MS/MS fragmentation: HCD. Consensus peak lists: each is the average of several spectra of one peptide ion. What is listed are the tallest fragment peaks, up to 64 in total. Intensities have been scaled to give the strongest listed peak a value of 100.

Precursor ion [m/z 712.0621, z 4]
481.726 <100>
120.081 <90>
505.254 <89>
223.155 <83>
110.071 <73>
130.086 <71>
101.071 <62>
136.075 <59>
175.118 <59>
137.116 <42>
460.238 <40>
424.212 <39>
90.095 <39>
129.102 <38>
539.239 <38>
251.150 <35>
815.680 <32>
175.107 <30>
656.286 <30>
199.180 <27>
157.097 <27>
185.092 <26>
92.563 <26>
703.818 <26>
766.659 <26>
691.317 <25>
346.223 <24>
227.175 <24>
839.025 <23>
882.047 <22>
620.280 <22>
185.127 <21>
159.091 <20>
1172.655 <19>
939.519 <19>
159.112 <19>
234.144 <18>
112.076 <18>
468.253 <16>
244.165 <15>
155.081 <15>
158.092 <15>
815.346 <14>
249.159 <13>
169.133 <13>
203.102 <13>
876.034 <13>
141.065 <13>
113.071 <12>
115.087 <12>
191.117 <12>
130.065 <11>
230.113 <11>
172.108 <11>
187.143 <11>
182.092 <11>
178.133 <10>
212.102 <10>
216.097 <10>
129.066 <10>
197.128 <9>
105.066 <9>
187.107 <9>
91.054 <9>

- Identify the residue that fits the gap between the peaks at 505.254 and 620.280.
  The gap equals 115.026 and corresponds to asparagine (N) with deamidation, which has a residue mass of 115.027.

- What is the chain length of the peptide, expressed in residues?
  The peptide has 24 residues.

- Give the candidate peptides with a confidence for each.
  TTQAFSQDCRWDTLDDDRAN[+0.9840]GC[+57.0215]IR, almost certain

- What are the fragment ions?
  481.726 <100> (y8++)
120.081 <90> (F immonium)
505.254 <89> (y4+)
223.155 <83> (unknown)
110.071 <73> (unknown)
130.086 <71> (unknown)
101.071 <62> (Q immonium)
136.075 <59> (unknown)
175.118 <59> (y1+)
137.116 <42> (unknown)
460.238 <40> (unknown)
424.212 <39> (y7++)
90.095 <39> (unknown)
129.102 <38> (unknown)
539.239 <38> (y9++)
251.150 <35> (unknown)
815.680 <32> (y20+++ isotope)
175.107 <30> (a2+)
656.286 <30> (y16+++)
199.180 <27> (unknown)
157.097 <27> (unknown)
185.092 <26> (b2-H2O+)
92.563 <26> (unknown)
703.818 <26> (y12++)
766.659 <26> (unknown)
691.317 <25> (y6+)
346.223 <24> (unknown)
227.175 <24> (unknown)
839.025 <23> (y21+++)
882.047 <22> (unknown)
620.280 <22> (y5+)
185.127 <21> (unknown)
159.091 <20> (W immonium)
1172.655 <19> (unknown)
939.519 <19> (unknown)
159.112 <19> (unknown)
234.144 <18> (unknown)
112.076 <18> (unknown)
468.253 <16> (unknown)
244.165 <15> (unknown)
155.081 <15> (unknown)
158.092 <15> (y1-NH3+)
815.346 <14> (y20+++)
249.159 <13> (unknown)
169.133 <13> (unknown)
203.102 <13> (b2+)
876.034 <13> (unknown)
141.065 <13> (unknown)
113.071 <12> (unknown)
115.087 <12> (unknown)
191.117 <12> (unknown)
130.065 <11> (unknown)
230.113 <11> (unknown)
172.108 <11> (unknown)
187.143 <11> (unknown)
182.092 <11> (unknown)
178.133 <10> (unknown)
212.102 <10> (unknown)
216.097 <10> (unknown)
129.066 <10> (unknown)
197.128 <9> (unknown)
105.066 <9> (unknown)
187.107 <9> (unknown)
91.054 <9> (unknown)

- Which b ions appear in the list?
  b2.

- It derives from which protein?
  Dihydroxy-acid dehydratase (ilvD, P05791), residues 387 to 410.